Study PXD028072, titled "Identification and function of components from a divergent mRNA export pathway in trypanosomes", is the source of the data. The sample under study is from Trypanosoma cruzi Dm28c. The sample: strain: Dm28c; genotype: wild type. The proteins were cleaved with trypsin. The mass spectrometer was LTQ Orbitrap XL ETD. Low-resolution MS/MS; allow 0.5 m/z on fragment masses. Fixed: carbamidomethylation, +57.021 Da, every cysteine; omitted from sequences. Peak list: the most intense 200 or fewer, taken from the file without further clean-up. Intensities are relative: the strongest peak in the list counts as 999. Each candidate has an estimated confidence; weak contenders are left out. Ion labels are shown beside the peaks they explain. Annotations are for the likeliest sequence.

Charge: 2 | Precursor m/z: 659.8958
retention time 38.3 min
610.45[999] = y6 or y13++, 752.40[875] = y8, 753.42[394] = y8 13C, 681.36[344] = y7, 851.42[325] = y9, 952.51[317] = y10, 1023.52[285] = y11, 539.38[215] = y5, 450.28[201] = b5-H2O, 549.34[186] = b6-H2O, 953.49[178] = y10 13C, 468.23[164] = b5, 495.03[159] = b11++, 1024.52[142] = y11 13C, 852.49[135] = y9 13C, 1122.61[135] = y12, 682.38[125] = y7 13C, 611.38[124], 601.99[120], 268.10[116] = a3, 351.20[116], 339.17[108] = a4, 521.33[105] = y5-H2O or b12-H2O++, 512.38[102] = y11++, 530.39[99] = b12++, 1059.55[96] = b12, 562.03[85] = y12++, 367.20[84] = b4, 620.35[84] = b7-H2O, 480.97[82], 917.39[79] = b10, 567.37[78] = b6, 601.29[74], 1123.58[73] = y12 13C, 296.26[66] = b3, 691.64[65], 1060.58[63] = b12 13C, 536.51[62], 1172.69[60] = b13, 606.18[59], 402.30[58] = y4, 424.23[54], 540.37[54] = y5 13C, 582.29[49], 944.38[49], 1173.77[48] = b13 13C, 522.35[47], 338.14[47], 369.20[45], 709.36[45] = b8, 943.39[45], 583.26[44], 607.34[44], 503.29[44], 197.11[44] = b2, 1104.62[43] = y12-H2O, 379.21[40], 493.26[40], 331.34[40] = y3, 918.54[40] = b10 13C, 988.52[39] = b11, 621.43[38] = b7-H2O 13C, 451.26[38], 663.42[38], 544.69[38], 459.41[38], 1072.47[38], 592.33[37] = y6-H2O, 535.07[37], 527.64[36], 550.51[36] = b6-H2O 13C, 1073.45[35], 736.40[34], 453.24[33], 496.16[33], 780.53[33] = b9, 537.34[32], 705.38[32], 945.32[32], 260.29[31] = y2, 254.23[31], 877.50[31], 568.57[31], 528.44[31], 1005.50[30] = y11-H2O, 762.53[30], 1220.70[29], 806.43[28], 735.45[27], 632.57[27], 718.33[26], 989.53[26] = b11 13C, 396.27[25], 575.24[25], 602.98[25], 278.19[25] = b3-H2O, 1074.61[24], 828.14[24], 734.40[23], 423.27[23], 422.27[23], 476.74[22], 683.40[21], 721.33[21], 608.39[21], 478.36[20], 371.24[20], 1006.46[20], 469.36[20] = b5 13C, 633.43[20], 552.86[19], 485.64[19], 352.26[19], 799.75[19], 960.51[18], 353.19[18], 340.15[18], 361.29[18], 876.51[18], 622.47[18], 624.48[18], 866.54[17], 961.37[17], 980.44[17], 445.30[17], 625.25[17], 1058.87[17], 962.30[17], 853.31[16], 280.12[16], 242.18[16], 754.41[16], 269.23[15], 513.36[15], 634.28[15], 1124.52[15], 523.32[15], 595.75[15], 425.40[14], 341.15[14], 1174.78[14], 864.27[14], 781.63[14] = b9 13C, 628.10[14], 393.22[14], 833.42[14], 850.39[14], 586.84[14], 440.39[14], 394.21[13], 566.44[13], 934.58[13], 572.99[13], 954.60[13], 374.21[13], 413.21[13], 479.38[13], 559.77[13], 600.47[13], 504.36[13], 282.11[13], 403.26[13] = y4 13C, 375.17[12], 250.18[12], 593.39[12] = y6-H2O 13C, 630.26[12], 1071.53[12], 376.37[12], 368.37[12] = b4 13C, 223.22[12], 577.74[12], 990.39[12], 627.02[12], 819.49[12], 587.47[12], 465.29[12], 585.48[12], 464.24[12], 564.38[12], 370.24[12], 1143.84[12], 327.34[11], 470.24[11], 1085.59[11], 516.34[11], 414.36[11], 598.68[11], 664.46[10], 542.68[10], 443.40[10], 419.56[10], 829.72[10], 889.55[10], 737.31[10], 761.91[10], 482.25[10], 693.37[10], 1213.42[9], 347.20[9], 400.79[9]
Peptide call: VPVATVAAAHAALK, high
Error: +0.1 ppm
Intensity explained: 67%
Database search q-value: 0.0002
Neutral mass: 1317.777 Da